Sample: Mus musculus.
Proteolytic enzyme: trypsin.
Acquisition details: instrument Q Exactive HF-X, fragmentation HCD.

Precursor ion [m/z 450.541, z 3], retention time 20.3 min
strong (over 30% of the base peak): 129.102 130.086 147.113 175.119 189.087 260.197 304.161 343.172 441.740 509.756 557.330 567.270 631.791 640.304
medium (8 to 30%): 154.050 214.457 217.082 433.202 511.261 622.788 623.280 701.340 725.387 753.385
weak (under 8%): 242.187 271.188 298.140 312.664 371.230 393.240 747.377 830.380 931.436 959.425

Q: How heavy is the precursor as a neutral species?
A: Using (m/z − 1.00728) × 3, the mass is 1348.601 Da.

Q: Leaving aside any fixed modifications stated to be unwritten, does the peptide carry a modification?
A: No reportable modification.

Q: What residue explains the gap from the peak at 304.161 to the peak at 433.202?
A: gap=129.041; residue=glutamate (E); residue mass=129.043

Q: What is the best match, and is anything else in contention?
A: SEDDRWKEER, 99%

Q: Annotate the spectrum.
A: 175.119 [y1] | 304.161 [y2] | 433.202 [y3] | 747.377 [y5] | 509.756 [y7^2+] | 567.270 [y8^2+] | 631.791 [y9^2+] | 217.082 [b2] | 622.788 [y9-H2O^2+] | 623.280 [y9-NH3^2+] | 189.087 [a2]
Likely co-fragmented peptide: RADPAELK (2+, m/z 450.25): 147.113 [y1] | 260.197 [y2] | 343.172 [b3] | 511.261 [b5] | 557.330 [y5] | 640.304 [b6] | 753.385 [b7]